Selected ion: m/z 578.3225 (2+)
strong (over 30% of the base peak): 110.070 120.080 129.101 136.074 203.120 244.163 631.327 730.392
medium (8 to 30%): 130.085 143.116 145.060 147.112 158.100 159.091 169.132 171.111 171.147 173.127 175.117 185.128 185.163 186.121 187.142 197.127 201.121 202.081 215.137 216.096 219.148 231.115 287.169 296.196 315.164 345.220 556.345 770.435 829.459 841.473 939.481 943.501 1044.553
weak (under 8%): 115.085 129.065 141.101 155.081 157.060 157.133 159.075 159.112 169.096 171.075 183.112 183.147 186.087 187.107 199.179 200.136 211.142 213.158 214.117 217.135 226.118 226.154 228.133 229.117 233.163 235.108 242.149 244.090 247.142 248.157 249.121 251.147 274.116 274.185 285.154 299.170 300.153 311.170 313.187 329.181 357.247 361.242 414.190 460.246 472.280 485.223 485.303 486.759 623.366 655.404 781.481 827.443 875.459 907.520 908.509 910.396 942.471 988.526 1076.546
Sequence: SGGLADVAGALPK (confidence 99%)
PTMs: none | Formula: C50H86N14O17 | Calculated monoisotopic mass: 1154.6295 Da | Precursor error: +0.8 ppm | Share of listed intensity explained: 22%
Assignments:
- 129.10: y1-18
- 244.16: y2
- 202.08: b3
- 147.11: y1
- 841.47: y9
- 770.44: y8
- 130.09: y1-17
- 287.17: a4
- 315.16: b4
- 556.35: y6
- 145.06: b2
- 226.15: y2-18
- 485.30: y5
- 357.25: y3
- 655.40: y7

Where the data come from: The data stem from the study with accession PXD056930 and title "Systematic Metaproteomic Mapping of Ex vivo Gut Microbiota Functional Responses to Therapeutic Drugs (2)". Experimental condition: organism: human gut metagenome; material: feces (ex vivo cultured gut microbiota). Proteins were subjected to digestion with trypsin. For these measurements the instrument was Orbitrap Exploris 480 and fragmentation was done by HCD.